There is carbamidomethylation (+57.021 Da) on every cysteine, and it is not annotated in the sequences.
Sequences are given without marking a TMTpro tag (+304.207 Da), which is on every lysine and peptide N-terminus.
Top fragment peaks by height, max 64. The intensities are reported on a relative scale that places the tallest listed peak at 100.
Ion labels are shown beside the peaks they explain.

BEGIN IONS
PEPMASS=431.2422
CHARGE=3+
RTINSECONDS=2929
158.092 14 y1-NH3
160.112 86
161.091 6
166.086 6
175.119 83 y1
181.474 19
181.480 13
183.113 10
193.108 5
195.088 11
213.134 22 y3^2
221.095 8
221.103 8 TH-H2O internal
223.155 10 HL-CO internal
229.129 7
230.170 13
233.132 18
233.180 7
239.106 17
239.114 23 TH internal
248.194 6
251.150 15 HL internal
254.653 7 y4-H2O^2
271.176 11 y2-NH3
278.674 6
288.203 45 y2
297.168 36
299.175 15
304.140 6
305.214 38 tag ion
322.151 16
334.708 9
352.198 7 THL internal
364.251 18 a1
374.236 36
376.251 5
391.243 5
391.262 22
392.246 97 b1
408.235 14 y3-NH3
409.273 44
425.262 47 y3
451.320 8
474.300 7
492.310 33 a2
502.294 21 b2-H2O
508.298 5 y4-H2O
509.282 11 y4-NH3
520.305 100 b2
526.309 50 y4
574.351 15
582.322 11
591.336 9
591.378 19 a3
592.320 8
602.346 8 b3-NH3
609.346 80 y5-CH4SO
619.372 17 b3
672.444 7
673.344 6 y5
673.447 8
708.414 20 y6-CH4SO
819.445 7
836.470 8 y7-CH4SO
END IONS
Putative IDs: {"SQVM[Oxidation]THLR": "firm, 99%"}
Molecular formula: C48[13C]7H95N15[15N]2O16S | Mass error: +0.7 ppm | Explained intensity: 62% | Neutral mass: 1290.705 Da | Stretches of unproven order: none

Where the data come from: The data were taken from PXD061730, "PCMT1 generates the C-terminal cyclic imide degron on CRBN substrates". The study covers Homo sapiens and Mus musculus. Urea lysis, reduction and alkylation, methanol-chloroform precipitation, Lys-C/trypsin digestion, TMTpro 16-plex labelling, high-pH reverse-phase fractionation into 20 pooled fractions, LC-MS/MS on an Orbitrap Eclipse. The sample: run type: fraction series; material: hippocampus; tmt channels: wild type and Crbn knockout mice (4 each); fraction: 14. Proteolytic enzyme: trypsin. Note that the data were acquired on Orbitrap Eclipse with HCD fragmentation.